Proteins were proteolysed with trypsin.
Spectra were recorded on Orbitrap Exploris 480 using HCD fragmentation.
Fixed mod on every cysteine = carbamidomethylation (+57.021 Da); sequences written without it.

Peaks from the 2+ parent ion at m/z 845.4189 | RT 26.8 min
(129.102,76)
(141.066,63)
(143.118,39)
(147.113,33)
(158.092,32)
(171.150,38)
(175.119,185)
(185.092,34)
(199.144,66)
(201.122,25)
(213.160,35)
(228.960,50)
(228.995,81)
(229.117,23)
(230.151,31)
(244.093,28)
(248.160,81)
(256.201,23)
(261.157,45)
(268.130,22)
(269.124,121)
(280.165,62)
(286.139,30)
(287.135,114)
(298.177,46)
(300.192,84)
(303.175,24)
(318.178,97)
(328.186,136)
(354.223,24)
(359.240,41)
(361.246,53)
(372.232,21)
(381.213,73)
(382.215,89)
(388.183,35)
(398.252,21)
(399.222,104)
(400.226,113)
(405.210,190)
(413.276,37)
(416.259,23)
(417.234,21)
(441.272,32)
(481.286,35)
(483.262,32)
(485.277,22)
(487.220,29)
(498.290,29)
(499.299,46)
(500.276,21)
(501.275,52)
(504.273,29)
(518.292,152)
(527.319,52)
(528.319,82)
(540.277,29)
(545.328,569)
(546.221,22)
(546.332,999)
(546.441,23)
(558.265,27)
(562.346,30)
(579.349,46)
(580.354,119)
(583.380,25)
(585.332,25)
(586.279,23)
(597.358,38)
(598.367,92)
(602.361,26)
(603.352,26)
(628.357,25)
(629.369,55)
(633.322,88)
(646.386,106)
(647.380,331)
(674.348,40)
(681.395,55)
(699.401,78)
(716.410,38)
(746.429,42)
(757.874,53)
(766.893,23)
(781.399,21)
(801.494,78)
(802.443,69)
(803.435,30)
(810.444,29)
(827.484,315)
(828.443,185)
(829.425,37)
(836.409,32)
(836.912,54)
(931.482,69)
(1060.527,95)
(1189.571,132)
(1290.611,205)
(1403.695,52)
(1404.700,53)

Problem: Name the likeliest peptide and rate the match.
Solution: GTQLTEEEKEELQR
Certainty: confident

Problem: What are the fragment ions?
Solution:
141.066	b2-H2O
158.092	y1-NH3
175.119	y1
269.124	b3-H2O
287.135	b3
303.175	y2
382.215	b4-H2O
398.252	y3-H2O
400.226	b4
416.259	y3
483.262	b5-H2O
501.275	b5
586.279	y9-H2O^2
674.348	y5
757.874	y12-NH3^2
802.443	y6
836.409	precursor-H2O^2
836.912	precursor-NH3^2
931.482	y7
1060.527	y8
1189.571	y9
1290.611	y10
1403.695	y11
1404.700	y11 13C

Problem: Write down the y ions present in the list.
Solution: y1, y2, y3, y5, y6, y7, y8, y9, y10 and y11.

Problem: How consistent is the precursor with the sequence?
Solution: Against the calculated m/z of 845.4181, the error is +0.9 ppm.

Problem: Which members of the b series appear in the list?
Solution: b3, b4 and b5.

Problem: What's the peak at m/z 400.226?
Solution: Ion: b4. m/z: 400.226. Corresponds to the first 4 residues (GTQL), charge 1+.